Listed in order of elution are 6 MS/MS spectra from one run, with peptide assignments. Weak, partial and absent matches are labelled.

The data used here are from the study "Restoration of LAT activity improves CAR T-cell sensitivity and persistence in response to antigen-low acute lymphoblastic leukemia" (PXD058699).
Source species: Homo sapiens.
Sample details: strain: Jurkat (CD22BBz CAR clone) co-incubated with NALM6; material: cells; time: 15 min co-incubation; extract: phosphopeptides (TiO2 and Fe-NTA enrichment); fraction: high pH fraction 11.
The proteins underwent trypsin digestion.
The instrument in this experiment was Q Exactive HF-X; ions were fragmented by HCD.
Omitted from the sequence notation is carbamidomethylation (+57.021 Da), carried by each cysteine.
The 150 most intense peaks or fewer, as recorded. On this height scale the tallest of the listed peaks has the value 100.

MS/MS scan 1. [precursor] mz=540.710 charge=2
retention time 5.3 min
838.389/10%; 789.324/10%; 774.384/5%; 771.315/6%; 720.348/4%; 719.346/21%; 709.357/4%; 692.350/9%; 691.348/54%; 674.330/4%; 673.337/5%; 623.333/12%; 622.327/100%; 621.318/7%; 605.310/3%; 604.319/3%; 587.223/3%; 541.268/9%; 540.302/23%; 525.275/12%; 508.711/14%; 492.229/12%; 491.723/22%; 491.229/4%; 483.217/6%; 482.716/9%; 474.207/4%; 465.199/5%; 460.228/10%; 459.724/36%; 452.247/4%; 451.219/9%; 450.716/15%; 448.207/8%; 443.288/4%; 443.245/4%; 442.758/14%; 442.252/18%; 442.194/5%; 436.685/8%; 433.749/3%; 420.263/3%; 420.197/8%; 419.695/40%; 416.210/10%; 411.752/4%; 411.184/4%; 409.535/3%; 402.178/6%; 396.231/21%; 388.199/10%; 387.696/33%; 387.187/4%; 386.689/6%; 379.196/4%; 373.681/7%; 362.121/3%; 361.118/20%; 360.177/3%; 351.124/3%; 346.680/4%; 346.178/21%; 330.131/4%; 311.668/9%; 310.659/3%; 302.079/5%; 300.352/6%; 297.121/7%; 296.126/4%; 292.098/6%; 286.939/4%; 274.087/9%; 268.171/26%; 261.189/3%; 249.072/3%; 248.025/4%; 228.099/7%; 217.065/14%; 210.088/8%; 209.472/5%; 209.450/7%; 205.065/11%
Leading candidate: SGM(ox)S(ph)PEQSR(+6) - firm
Assigned peaks: [(622.327, "y5"), (691.348, "y6-98"), (419.695, "y7-98^2"), (268.171, "y2"), (491.723, "p-98^2"), (396.231, "y3"), (346.178, "y6-98^2"), (361.118, "b4-98"), (508.711, "p-64^2"), (623.333, "y5 13C"), (525.275, "y4"), (492.229, "p-98^2 13C"), (205.065, "internal GM(ox)"), (789.324, "y6"), (838.389, "y7-98"), (692.350, "y6-98 13C"), (274.087, "b3-18"), (311.668, "y5^2"), (420.197, "y7-98^2 13C"), (448.207, "y8-98^2"), (228.099, "b3-64"), (292.098, "b3"), (771.315, "y6-18"), (442.194, "internal PEQS"), (346.680, "y6-98^2 13C"), (587.223, "b6-98"), (362.121, "b4-98 13C"), (605.310, "y5-17"), (604.319, "y5-18")]

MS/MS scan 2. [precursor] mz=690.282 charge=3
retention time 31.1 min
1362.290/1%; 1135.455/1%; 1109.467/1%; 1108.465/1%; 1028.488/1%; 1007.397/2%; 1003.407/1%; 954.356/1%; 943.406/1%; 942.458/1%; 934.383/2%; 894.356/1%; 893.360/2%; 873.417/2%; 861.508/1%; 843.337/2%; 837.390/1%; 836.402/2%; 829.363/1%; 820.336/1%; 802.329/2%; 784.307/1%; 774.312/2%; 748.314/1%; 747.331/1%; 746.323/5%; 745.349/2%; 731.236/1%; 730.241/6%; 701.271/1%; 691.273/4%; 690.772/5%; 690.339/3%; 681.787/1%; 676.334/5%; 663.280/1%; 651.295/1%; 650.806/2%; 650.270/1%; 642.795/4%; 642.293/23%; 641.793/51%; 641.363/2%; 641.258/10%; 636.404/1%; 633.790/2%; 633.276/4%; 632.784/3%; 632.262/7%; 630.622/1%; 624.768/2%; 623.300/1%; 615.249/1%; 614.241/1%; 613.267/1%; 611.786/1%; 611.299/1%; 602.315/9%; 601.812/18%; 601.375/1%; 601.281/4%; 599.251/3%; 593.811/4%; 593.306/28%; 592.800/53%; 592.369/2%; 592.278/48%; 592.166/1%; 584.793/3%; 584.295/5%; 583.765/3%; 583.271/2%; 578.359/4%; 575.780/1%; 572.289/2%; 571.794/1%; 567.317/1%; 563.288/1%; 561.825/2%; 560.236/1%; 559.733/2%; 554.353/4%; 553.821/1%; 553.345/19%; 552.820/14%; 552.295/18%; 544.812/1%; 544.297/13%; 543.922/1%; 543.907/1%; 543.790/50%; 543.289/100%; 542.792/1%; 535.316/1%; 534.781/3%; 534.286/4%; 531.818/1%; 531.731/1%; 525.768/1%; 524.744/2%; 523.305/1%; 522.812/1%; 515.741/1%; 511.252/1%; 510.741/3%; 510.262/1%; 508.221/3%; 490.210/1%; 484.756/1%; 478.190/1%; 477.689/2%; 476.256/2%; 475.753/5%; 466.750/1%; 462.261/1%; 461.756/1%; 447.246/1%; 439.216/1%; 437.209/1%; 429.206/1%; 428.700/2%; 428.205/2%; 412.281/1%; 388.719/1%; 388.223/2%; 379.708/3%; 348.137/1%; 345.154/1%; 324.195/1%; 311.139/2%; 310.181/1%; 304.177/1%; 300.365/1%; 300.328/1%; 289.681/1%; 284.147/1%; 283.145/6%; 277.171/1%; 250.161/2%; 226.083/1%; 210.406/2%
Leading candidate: R(+6)NS(ph)TSSTNQNM(ox)FCEER(+6) - tentative or R(+6)NST(ph)SSTNQNM(ox)FCEER(+6) - speculative or R(+6)NSTS(ph)STNQNM(ox)FCEER(+6) - speculative or R(+6)NSTSS(ph)TNQNM(ox)FCEER(+6) - speculative
Assigned peaks for the first candidate: [(746.323, "y5"), (599.251, "y4"), (1007.397, "y7"), (893.360, "y6"), (934.383, "b8"), (836.402, "b8-98"), (802.329, "b7-18"), (943.406, "y7-64"), (310.181, "y2"), (701.271, "b6-18"), (277.171, "b2"), (614.241, "b5-18"), (613.267, "b11-98^2"), (747.331, "y5 13C"), (447.246, "b4-98"), (1135.455, "y8"), (894.356, "y6 13C"), (615.249, "b5-18 13C"), (439.216, "y3"), (829.363, "y6-64"), (820.336, "b7")]

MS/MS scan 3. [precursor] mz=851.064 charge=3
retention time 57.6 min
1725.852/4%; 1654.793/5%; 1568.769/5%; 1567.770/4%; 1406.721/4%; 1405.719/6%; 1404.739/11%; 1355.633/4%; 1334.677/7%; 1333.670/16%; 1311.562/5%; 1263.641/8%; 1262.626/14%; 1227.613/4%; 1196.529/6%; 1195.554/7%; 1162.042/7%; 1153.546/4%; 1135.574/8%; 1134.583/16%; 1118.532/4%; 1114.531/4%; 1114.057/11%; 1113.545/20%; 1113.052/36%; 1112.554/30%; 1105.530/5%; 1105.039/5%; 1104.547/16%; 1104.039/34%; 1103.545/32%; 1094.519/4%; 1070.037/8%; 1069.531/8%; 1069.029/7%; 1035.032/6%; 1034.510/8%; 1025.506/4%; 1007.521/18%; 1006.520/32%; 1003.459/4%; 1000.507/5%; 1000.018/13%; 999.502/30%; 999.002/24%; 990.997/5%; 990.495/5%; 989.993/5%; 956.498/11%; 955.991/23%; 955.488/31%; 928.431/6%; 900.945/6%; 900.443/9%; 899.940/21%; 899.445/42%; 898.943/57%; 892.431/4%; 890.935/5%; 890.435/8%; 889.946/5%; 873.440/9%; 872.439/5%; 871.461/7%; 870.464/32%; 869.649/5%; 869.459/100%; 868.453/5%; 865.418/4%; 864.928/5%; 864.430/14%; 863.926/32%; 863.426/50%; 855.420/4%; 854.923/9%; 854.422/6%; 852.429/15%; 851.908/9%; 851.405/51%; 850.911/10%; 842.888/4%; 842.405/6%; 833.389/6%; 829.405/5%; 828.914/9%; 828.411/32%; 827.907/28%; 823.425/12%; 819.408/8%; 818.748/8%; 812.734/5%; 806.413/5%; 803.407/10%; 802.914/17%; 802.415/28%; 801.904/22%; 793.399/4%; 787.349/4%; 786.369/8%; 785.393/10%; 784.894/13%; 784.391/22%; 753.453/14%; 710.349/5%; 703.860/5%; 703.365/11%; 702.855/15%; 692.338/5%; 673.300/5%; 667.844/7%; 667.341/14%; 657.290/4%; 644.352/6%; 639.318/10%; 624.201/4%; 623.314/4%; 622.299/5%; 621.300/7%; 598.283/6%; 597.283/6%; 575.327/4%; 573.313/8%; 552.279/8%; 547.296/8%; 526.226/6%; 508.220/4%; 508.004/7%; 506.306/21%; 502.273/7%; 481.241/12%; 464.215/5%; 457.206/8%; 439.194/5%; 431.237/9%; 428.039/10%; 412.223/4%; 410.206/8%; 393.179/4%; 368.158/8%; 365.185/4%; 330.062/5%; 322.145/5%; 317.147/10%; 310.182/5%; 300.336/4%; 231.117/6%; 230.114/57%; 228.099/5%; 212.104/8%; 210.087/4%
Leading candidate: TQSS(ph)ASLAASYAAQQHPQAAASYR(+6) - good or TQSSAS(ph)LAASYAAQQHPQAAASYR(+6) - speculative
Assigned peaks for the first candidate: [(869.459, "y8"), (230.114, "b2"), (898.943, "y17^2"), (863.426, "y16^2"), (899.445, "y17^2 13C"), (1113.052, "y22-98^2 13C"), (828.411, "y15^2 13C"), (863.926, "y16^2 13C"), (870.464, "y8 13C"), (1006.520, "y9"), (955.488, "y18^2"), (999.502, "y19^2 13C"), (1112.554, "y22-98^2"), (827.907, "y15^2"), (999.002, "y19^2"), (955.991, "y18^2 13C"), (784.391, "y14^2"), (899.940, "y17^2 13C2"), (1113.545, "y22-98^2 13C2"), (1007.521, "y9 13C"), (1333.670, "y12"), (1134.583, "y10"), (702.855, "y13^2"), (864.430, "y16^2 13C2"), (1262.626, "y11"), (667.341, "y12^2"), (784.894, "y14^2 13C"), (956.498, "y18^2 13C2"), (317.147, "b3"), (785.393, "y14^2 13C2"), (854.923, "y16-17^2"), (900.443, "y17^2 13C3"), (431.237, "y3"), (828.914, "y15^2 13C2"), (890.435, "y17-17^2"), (573.313, "y5"), (1070.037, "y21-98^2 13C2"), (819.408, "y15-17^2"), (457.206, "b5-98"), (1034.510, "y20^2"), (212.104, "b2-18"), (1069.531, "y21-98^2 13C"), (871.461, "y8 13C2"), (1334.677, "y12 13C"), (1069.029, "y21-98^2"), (667.844, "y12^2 13C"), (502.273, "y4"), (644.352, "y6"), (854.422, "y16-18^2"), (231.117, "b2 13C"), (989.993, "y19-18^2"), (889.946, "y17-18^2"), (1568.769, "y14 13C"), (990.495, "y19-18^2 13C"), (864.928, "y16^2 13C3"), (1654.793, "y15"), (890.935, "y17-17^2 13C"), (990.997, "y19-18^2 13C2"), (855.420, "y16-17^2 13C"), (624.201, "b6-18"), (393.179, "internal AASY"), (623.314, "y11-17^2"), (1025.506, "y20-18^2"), (1725.852, "y16"), (1567.770, "y14")]

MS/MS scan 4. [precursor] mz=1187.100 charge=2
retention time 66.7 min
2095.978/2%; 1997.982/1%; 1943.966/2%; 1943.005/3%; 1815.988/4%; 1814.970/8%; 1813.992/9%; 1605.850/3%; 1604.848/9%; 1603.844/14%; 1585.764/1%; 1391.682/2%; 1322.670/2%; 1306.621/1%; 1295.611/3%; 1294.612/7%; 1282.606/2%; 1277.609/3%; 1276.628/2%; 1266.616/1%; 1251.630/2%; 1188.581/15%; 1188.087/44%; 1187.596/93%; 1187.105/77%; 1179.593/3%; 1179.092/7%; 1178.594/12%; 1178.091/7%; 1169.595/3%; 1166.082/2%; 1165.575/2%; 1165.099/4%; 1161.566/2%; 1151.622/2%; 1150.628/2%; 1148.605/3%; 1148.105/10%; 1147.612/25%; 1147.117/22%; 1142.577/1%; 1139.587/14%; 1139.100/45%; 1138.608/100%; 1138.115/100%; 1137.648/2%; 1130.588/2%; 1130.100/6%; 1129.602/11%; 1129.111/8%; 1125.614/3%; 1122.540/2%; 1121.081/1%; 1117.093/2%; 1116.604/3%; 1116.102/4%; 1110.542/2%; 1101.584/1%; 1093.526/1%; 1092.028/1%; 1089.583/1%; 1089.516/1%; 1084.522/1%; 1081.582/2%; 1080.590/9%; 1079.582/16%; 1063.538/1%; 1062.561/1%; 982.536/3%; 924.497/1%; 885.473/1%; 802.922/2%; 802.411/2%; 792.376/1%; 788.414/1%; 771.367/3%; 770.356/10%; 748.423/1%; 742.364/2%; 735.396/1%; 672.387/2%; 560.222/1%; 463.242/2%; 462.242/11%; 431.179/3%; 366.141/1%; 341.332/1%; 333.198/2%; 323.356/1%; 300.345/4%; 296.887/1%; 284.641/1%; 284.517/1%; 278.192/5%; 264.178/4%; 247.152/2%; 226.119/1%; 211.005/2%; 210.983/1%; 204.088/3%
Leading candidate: TR(+6)S(ph)EPLPPSATAPPPPGPMQPR(+6) - firm
Assigned peaks: [(1138.115, "p-98^2"), (1138.608, "p-98^2 13C"), (1187.105, "p^2"), (1139.100, "p-98^2 13C2"), (1079.582, "y10"), (1603.844, "y16"), (1178.594, "p-17^2"), (462.242, "b4-98"), (770.356, "b6"), (1604.848, "y16 13C"), (1813.992, "y18"), (1080.590, "y10 13C"), (1178.091, "p-18^2"), (1294.612, "b12"), (1179.092, "p-17^2 13C"), (278.192, "y2"), (264.178, "b2"), (1179.593, "p-17^2 13C2"), (1295.611, "b12 13C"), (1605.850, "y16 13C2"), (431.179, "b3"), (771.367, "b6 13C"), (982.536, "y9"), (1277.609, "b12-17"), (1943.005, "y19"), (1125.614, "b11-98"), (1276.628, "b12-18"), (1150.628, "y11"), (1391.682, "b13"), (672.387, "b6-98"), (1122.540, "b10"), (802.411, "y16^2"), (247.152, "b2-17"), (2095.978, "b20"), (463.242, "b4-98 13C"), (742.364, "a6"), (1151.622, "y11 13C"), (333.198, "b3-98"), (1266.616, "a12"), (560.222, "b4"), (1585.764, "b15"), (1997.982, "b20-98"), (1062.561, "y10-17"), (885.473, "y8"), (788.414, "y7"), (226.119, "internal QP")]

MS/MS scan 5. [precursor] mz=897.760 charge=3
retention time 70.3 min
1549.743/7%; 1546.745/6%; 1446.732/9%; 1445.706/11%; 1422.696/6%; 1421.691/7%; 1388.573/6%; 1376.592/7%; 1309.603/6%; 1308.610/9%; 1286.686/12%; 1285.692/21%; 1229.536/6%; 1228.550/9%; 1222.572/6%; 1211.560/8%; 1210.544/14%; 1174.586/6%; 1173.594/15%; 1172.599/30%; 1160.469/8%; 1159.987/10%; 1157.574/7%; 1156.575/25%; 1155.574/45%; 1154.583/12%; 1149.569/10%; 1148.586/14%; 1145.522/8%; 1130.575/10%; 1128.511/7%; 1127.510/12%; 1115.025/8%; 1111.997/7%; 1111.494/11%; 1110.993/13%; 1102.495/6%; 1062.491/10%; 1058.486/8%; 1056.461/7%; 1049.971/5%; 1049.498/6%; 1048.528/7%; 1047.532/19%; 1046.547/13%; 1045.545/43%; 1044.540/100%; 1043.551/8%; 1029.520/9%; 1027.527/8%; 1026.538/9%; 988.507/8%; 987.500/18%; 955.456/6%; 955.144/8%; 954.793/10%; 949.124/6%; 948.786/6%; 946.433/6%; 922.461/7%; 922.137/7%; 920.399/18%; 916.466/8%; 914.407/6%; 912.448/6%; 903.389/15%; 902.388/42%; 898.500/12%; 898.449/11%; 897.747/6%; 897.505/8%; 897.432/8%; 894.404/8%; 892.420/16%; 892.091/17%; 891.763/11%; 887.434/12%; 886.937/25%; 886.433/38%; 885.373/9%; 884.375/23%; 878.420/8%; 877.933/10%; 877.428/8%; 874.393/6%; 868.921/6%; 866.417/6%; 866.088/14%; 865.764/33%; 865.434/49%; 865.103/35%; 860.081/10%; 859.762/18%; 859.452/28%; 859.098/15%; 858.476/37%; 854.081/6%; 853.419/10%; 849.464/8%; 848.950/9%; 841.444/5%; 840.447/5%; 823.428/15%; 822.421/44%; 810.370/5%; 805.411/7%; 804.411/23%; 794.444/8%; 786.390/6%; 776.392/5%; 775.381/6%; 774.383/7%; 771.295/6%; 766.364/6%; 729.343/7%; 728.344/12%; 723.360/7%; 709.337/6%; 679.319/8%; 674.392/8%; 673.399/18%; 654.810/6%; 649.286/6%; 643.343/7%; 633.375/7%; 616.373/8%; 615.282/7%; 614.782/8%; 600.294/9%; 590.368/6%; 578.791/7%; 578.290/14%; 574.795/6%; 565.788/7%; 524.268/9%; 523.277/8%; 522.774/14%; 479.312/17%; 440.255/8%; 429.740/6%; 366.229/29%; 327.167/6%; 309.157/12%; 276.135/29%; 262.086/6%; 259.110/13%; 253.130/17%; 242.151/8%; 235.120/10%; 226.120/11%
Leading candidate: EGS(ph)GR(+6)FSLPGATCLQGEGQGHLSQK(+4) - fair or EGSGR(+6)FS(ph)LPGATCLQGEGQGHLSQK(+4) - speculative
Assigned peaks for the first candidate: [(1044.540, "y10"), (865.434, "p-98^3 13C"), (1155.574, "y11-17"), (822.421, "b8-98"), (1045.545, "y10 13C"), (902.388, "b8-18"), (886.433, "y17^2"), (858.476, "y8"), (865.103, "p-98^3"), (865.764, "p-98^3 13C2"), (1172.599, "y11"), (366.229, "y3"), (886.937, "y17^2 13C"), (1156.575, "y11-17 13C"), (1285.692, "y12"), (1047.532, "b11-98"), (673.399, "y6"), (920.399, "b8"), (479.312, "y4"), (892.091, "p-18^3 13C"), (892.420, "p-18^3 13C2"), (903.389, "b8-18 13C"), (1173.594, "y11 13C"), (823.428, "b8-98 13C"), (522.774, "y10^2"), (1148.586, "b12-98"), (578.290, "y11-17^2"), (1046.547, "y10 13C2"), (1154.583, "y11-18"), (1286.686, "y12 13C"), (887.434, "y17^2 13C2"), (1127.510, "b11-18"), (226.120, "internal PGA"), (891.763, "p-18^3"), (1445.706, "y13"), (877.933, "y17-17^2"), (1026.538, "y10-18"), (1308.610, "b13-98"), (1228.550, "b12-18"), (524.268, "b11-98^2"), (614.782, "b12-18^2"), (877.428, "y17-18^2"), (242.151, "internal LQ"), (523.277, "y10^2 13C"), (616.373, "y5"), (1145.522, "b11"), (1056.461, "b10-18"), (1157.574, "y11-17 13C2"), (1421.691, "b14-98"), (578.791, "y11-17^2 13C"), (723.360, "y13^2"), (643.343, "y12^2"), (1549.743, "b15-98"), (1048.528, "b11-98 13C"), (1128.511, "b11-18 13C"), (615.282, "b12-18^2 13C"), (1309.603, "b13-98 13C"), (709.337, "b7-98"), (327.167, "internal PGAT"), (262.086, "internal TC"), (574.795, "b12-98^2"), (429.740, "y8^2"), (654.810, "b13-98^2"), (1546.745, "y14"), (1229.536, "b12-17"), (1388.573, "b13-18"), (1422.696, "b14-98 13C"), (841.444, "y8-17")]

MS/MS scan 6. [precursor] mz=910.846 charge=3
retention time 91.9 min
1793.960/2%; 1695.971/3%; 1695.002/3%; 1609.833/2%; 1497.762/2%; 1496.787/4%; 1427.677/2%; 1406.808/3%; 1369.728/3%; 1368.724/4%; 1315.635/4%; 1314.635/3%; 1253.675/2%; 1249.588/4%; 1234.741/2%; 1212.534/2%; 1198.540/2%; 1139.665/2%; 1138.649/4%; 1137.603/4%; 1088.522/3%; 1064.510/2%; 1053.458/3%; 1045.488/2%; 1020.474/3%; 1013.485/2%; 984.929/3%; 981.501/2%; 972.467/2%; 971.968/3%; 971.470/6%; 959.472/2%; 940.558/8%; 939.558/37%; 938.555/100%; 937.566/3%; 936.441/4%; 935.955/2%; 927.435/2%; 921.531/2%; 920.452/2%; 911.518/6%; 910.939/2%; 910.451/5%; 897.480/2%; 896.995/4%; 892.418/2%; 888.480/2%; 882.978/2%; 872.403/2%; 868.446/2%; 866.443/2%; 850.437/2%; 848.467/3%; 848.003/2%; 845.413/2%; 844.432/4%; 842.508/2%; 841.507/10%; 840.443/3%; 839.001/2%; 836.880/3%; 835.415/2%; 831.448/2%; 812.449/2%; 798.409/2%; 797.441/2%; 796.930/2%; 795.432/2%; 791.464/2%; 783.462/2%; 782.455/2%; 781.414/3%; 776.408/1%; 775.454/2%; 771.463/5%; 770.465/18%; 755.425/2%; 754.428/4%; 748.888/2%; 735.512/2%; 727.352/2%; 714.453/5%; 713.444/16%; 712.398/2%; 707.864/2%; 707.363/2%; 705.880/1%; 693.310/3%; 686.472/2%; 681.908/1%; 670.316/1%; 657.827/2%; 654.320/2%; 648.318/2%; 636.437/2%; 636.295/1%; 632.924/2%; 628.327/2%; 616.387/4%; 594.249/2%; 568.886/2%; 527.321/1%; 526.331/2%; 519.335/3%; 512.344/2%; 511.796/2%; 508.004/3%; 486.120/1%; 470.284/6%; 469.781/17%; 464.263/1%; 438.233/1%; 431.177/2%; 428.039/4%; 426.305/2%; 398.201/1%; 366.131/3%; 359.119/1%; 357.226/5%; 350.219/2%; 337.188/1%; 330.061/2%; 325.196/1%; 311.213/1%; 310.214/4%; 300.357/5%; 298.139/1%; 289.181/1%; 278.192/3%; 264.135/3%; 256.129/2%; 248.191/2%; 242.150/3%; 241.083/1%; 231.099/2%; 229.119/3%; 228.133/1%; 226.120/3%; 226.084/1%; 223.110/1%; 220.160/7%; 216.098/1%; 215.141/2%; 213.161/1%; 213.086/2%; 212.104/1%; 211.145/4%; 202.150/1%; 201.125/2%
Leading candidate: SK(+4)S(ph)PPK(+4)VPIVIQDDSLPAGPPPQIR(+6) - good or S(ph)K(+4)SPPK(+4)VPIVIQDDSLPAGPPPQIR(+6) - speculative
Assigned peaks for the first candidate: [(938.555, "y9"), (939.558, "y9 13C"), (770.465, "y7"), (469.781, "y9^2"), (713.444, "y6"), (841.507, "y8"), (940.558, "y9 13C2"), (220.160, "b2"), (470.284, "y9^2 13C"), (714.453, "y6 13C"), (771.463, "y7 13C"), (357.226, "y6^2"), (1138.649, "y11"), (211.145, "internal PI"), (310.214, "internal VPI"), (1368.724, "y13"), (616.387, "y5"), (1496.787, "y14"), (896.995, "b16^2"), (1369.728, "y13 13C"), (1695.002, "b16-98"), (226.120, "internal PQ"), (519.335, "y4"), (840.443, "b15^2"), (242.150, "b5-98^2"), (842.508, "y8 13C"), (636.437, "internal PPK(+4)VPI"), (748.888, "y14^2"), (1253.675, "y12"), (1234.741, "b11"), (812.449, "b7"), (848.003, "b16-98^2"), (888.480, "b16-17^2"), (201.125, "internal SL"), (511.796, "b9^2"), (426.305, "internal PPK(+4)V"), (921.531, "y9-17"), (831.448, "b15-18^2"), (796.930, "b14^2"), (1609.833, "y15"), (791.464, "b15-98^2"), (568.886, "b11-98^2"), (632.924, "b12-98^2"), (795.432, "b7-17"), (431.177, "internal DDSL"), (526.331, "y10^2"), (512.344, "b10-98^2"), (202.150, "b2-18"), (359.119, "internal QDD"), (213.161, "internal IV"), (289.181, "b3-98"), (681.908, "b12^2")]